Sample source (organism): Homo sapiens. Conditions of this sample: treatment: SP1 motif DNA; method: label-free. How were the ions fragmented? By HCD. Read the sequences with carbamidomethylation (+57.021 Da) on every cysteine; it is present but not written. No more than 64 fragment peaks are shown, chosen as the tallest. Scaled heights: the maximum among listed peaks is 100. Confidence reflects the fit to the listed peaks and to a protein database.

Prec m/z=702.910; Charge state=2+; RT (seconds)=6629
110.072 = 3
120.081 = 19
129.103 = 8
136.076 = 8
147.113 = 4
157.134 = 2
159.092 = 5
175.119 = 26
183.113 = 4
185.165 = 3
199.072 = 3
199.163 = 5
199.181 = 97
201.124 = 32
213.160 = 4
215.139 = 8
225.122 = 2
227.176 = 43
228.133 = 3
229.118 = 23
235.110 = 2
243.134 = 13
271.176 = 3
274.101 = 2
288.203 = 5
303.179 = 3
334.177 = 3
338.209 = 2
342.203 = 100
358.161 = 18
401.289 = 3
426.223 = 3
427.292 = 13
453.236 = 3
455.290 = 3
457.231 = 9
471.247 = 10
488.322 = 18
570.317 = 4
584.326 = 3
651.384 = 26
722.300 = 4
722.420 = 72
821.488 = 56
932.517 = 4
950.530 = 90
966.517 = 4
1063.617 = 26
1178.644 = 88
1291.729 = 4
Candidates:
* LLDIEVAYSLLR (prob. 99%)
Elemental formula: C65H109N15O19
Calculated monoisotopic mass: 1403.8024 Da
Cleavages seen: 11 of 11
Precursor neutral mass: 1403.805 Da
Fragment annotation: 136.076 -> imm. Y, 175.119 -> y1, 183.113 -> SL-H2O internal, 199.181 -> a2, 201.124 -> SL internal, 215.139 -> IE-CO internal, 225.122 -> IE-H2O internal, 227.176 -> b2, 229.118 -> LD internal, 235.110 -> AY internal, 243.134 -> IE internal, 271.176 -> y2-NH3, 288.203 -> y2, 334.177 -> VAY internal, 342.203 -> b3, 358.161 -> DIE internal, 401.289 -> y3, 427.292 -> a4, 455.290 -> b4, 457.231 -> DIEV internal, 471.247 -> LDIE internal, 488.322 -> y4, 584.326 -> b5, 651.384 -> y5, 722.420 -> y6, 821.488 -> y7, 932.517 -> y8-H2O, 950.530 -> y8, 1063.617 -> y9, 1178.644 -> y10, 1291.729 -> y11